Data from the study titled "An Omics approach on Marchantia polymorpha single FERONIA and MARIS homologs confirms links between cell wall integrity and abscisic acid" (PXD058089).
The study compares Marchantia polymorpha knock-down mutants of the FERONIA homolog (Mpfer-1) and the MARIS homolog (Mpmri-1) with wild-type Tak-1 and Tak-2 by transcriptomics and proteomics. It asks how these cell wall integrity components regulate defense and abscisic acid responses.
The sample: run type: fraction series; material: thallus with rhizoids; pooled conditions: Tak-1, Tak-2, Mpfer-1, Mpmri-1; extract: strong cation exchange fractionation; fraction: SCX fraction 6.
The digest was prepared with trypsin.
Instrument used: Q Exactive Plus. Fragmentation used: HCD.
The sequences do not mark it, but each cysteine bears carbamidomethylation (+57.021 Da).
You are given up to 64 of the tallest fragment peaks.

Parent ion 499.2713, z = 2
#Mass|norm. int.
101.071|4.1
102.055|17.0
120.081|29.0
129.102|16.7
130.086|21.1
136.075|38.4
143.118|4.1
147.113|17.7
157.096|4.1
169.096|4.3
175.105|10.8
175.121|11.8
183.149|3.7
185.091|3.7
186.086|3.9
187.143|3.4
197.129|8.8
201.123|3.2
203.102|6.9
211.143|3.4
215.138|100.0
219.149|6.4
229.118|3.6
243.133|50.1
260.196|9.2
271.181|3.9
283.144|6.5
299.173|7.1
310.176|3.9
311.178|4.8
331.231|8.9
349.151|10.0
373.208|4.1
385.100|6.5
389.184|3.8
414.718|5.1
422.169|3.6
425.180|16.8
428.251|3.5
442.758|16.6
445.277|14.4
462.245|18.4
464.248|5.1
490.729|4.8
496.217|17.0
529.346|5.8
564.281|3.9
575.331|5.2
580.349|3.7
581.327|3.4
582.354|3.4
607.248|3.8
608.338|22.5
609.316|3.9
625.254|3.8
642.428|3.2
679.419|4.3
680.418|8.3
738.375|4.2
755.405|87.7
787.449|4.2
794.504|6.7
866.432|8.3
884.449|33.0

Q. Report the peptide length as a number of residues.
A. The peptide has 8 residues.

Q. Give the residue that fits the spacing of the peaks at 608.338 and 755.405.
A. Observed difference: 147.067. Matching residue: phenylalanine (F). Residue mass: 147.068.

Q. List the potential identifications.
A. LEFYNALK
Estimated probability: 99%

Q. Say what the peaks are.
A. 147.113 y1, 260.196 y2, 331.231 y3, 445.277 y4, 608.338 y5, 755.405 y6, 884.449 y7, 243.133 b2, 129.102 y1-H2O, 130.086 y1-NH3, 428.251 y4-NH3, 738.375 y6-NH3, 866.432 y7-H2O, 215.138 a2, 186.086 int(NA), 349.151 int(YNA), 425.180 int(FYN), 496.217 int(FYNA), 102.055 imm(E), 120.081 imm(F), 136.075 imm(Y)